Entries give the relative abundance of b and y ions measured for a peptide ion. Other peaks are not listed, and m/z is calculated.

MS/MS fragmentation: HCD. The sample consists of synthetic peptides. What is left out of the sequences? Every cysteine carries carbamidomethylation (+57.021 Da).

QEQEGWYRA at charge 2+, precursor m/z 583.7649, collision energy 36
    (652.320 | 100) [y5]
    (909.421 | 53) [y7]
    (781.363 | 49) [y6]
    (409.219 | 46) [y3]
    (258.108 | 33) [b2]
    (539.241 | 23) [b8++]
    (595.299 | 20) [y4]
    (246.156 | 17) [y2]
    (1038.464 | 16) [y8]

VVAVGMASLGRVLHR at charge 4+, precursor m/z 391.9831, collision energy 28
    (598.838 | 100) [y11++]
    (469.288 | 66) [y8++]
    (504.807 | 62) [y9++]
    (425.772 | 20) [y7++]
    (369.230 | 19) [y6++]
    (426.271 | 18) [b5]
    (648.372 | 14) [y12++]
    (175.119 | 11) [y1]
    (199.144 | 11) [b2]
    (570.327 | 10) [y10++]
    (270.181 | 5) [b3]
    (570.832 | 5) [b12++]
    (683.890 | 5) [y13++]
    (557.312 | 3) [b6]
    (312.178 | 2) [y2]
    (313.195 | 2) [y8+++]
    (524.330 | 2) [y4]
    (284.184 | 1) [y7+++]
    (425.262 | 1) [y3]

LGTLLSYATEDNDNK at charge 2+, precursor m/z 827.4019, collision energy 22
    (1156.475 | 100) [y10]
    (906.380 | 51) [y8]
    (1069.443 | 42) [y9]
    (1269.559 | 37) [y11]
    (835.343 | 36) [y7]
    (498.329 | 29) [b5]
    (385.245 | 27) [b4]
    (272.160 | 16) [b3]
    (734.295 | 14) [y6]
    (605.253 | 11) [y5]
    (585.361 | 9) [b6]
    (261.156 | 8) [y2]
    (490.226 | 7) [y4]
    (748.424 | 7) [b7]
    (819.461 | 6) [b8]
    (1382.643 | 5) [y12]
    (691.825 | 4) [y12++]
    (742.349 | 4) [y13++]
    (1393.648 | 4) [b13]
    (376.183 | 3) [y3]
    (1049.551 | 3) [b10]
    (1164.578 | 3) [b11]
    (147.113 | 2) [y1]
    (770.860 | 2) [y14++]
    (920.509 | 2) [b9]
    (635.283 | 1) [y11++]
    (1507.691 | 1) [b14]
    (1540.713 | 1) [y14]

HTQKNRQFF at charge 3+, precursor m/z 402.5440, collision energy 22
    (520.773 | 100) [b8++]
    (534.783 | 84) [y8++]
    (166.086 | 68) [y1]
    (447.239 | 24) [b7++]
    (711.357 | 20) [y5]
    (239.114 | 16) [b2]
    (313.155 | 16) [y2]
    (383.209 | 12) [b6++]
    (597.314 | 12) [y4]
    (484.259 | 8) [y7++]
    (420.230 | 4) [y6++]

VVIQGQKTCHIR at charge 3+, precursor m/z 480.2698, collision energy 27
    (620.833 | 100) [y10++]
    (500.261 | 26) [y8++]
    (564.291 | 24) [y9++]
    (670.367 | 20) [y11++]
    (199.144 | 19) [b2]
    (686.340 | 5) [y5]
    (999.515 | 5) [y8]
    (175.119 | 3) [y1]
    (814.435 | 3) [y6]
    (312.228 | 2) [b3]
    (585.293 | 2) [y4]
    (407.721 | 1) [y6++]
    (425.262 | 1) [y3]
    (471.751 | 1) [y7++]

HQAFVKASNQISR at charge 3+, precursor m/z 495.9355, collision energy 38
    (775.406 | 100) [y7]
    (704.369 | 76) [y6]
    (266.125 | 53) [b2]
    (484.230 | 40) [b4]
    (903.501 | 40) [y8]
    (583.299 | 30) [b5]
    (617.337 | 27) [y5]
    (375.235 | 26) [y3]
    (337.162 | 25) [b3]
    (175.119 | 24) [y1]
    (503.294 | 24) [y4]
    (262.151 | 22) [y2]
    (452.254 | 18) [y8++]
    (1002.569 | 11) [y9]
    (391.719 | 6) [b7++]
    (610.841 | 6) [y11++]
    (435.235 | 5) [b8++]
    (1149.637 | 5) [y10]
    (501.788 | 4) [y9++]
    (356.200 | 3) [b6++]
    (575.322 | 3) [y10++]
    (674.870 | 2) [y12++]
    (711.394 | 2) [b6]
    (869.463 | 2) [b8]

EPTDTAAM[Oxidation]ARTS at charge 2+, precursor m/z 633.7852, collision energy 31
    (652.308 | 100) [y6]
    (723.345 | 82) [y7]
    (824.393 | 43) [y8]
    (581.271 | 41) [y5]
    (434.236 | 34) [y4]
    (1040.468 | 24) [y10]
    (939.420 | 23) [y9]
    (569.264 | 18) [y11++]
    (363.199 | 17) [y3]
    (207.098 | 6) [y2]
    (412.700 | 5) [y8++]
    (227.103 | 4) [b2]
    (520.737 | 3) [y10++]
    (326.658 | 2) [y6++]
    (470.214 | 2) [y9++]